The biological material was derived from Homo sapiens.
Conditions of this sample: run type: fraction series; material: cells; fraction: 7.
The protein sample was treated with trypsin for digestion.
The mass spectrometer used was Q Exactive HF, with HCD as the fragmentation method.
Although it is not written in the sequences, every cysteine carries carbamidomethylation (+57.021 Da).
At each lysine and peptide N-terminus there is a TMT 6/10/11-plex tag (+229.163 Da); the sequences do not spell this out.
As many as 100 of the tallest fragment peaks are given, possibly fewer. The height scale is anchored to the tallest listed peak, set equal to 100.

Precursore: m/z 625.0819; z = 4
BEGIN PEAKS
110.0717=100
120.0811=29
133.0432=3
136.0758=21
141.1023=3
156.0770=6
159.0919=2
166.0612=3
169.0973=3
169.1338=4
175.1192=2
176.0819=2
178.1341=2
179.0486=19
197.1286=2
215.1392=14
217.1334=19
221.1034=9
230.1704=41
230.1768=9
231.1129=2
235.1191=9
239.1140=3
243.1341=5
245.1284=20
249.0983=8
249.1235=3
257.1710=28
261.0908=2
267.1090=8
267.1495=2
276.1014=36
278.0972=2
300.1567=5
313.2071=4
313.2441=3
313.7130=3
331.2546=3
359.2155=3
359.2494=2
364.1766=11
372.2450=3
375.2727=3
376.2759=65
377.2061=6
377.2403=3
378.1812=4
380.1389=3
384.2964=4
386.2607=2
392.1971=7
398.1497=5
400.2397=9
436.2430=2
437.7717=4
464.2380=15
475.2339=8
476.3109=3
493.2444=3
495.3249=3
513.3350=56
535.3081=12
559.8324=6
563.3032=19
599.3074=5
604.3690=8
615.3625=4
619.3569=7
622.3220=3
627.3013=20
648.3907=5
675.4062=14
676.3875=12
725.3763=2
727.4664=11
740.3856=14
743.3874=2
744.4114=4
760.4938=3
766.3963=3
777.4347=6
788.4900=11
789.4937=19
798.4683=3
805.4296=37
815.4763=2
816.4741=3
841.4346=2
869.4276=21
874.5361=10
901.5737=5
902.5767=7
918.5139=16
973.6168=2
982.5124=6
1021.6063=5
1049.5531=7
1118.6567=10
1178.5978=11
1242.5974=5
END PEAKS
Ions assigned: 110.0717 is imm H, 376.2759 is y1, 513.3350 is y2, 230.1704 is intact tag, 805.4296 is b5-CH4SO, 120.0811 is imm F, 257.1710 is y2²⁺, 136.0758 is imm Y, 869.4276 is b5, 245.1284 is internal PF, 627.3013 is b3, 563.3032 is b3-CH4SO, 217.1334 is internal PF-CO, 918.5139 is b6-CH4SO, 464.2380 is b2, 215.1392 is internal TL, 740.3856 is b4, 676.3875 is b4-CH4SO, 727.4664 is y4, 1178.5978 is b8-CH4SO, 874.5361 is y5, 1118.6567 is y7, 235.1191 is internal HP, 400.2397 is b2-CH4SO, 267.1090 is internal EH, 249.0983 is internal EH-H2O, 392.1971 is internal PFF, 1049.5531 is b7-CH4SO, 619.3569 is y8-H2O²⁺, 982.5124 is b6, 377.2061 is b1, 559.8324 is y7²⁺, 243.1341 is internal LE, 398.1497 is internal MEH, 1021.6063 is y6, 1242.5974 is b8, 599.3074 is a3, 437.7717 is y5²⁺, 313.7130 is y3²⁺, 493.2444 is internal PFFT, 380.1389 is internal MEH-H2O, 239.1140 is internal EH-CO, 495.3249 is y2-H2O, 249.1235 is internal FT, 197.1286 is internal TL-H2O, 743.3874 is internal PFFTLH, 261.0908 is internal ME, 231.1129 is internal FT-H2O, 436.2430 is a2, 359.2494 is y1-NH3, 841.4346 is a5
Best match: M[+15.9949]SYLELMEHPFFTLHK
P(correct): 0.99
PTMs: oxidation on M1; Theoretical neutral mass: 2496.2951 Da; Precursor error: +1.4 ppm; Explained intensity: 72%; Cleavages seen: 14 of 15; Protein's organism: Homo sapiens; Residues whose order the peaks leave open: M7-E8